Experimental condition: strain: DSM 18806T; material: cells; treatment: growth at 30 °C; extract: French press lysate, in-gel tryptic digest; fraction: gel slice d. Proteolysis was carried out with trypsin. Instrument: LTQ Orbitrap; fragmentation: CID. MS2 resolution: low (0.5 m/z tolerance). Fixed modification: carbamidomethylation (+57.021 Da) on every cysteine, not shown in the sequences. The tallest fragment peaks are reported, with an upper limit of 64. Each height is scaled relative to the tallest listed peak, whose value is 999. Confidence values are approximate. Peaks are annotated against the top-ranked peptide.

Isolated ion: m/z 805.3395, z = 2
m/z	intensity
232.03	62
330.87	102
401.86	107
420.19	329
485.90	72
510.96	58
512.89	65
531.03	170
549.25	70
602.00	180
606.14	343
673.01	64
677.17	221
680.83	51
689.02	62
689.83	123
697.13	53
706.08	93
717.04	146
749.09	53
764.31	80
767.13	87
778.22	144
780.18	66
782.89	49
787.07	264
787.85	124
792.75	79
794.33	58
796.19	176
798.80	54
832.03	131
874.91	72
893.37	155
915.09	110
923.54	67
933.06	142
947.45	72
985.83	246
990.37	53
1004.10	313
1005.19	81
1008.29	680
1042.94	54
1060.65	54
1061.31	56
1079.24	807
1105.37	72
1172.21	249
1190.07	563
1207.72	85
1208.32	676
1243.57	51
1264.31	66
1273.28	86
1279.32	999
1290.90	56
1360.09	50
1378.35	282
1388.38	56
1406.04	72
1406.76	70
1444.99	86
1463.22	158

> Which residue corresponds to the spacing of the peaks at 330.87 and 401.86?
The observed gap, 70.99, agrees with the residue mass of alanine (A), 71.04.

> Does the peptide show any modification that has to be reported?
No, none.

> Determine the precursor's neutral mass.
(m/z − 1.00728) × 2 = 1608.664 Da.

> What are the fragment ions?
ion	m/z
y4	420.19
y5 +E	549.25
y6 +G	606.14
y7 +A	677.17
y8 +T	778.22
y9 +D	893.37
y10 +D	1008.29
y11 +A	1079.24
y12 +E	1208.32
y13 +A	1279.32
y14 +V	1378.35
y14^2	689.83
b2 +AC	232.03
b3 +V	330.87
b4 +A	401.86
b5 +E	531.03
b6 +A	602.00
b7 +D	717.04
b8 +D	832.03
b9 +T	933.06
b10 +A	1004.10
b12 +GE	1190.07
b15 +TDG	1463.22
y10-H2O	990.37
b5-H2O	512.89
b9-H2O	915.09
b12-H2O	1172.21
b13-H2O	1273.28
b14-H2O	1388.38
a7	689.02
parent-H2O^2	796.19
b10+i	1005.19

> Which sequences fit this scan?
- ACVAEADDTAGETDGK, almost certain, 99%

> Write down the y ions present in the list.
y4, y5, y6, y7, y8, y9, y10, y11, y12, y13 and y14.

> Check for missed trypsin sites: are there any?
Zero.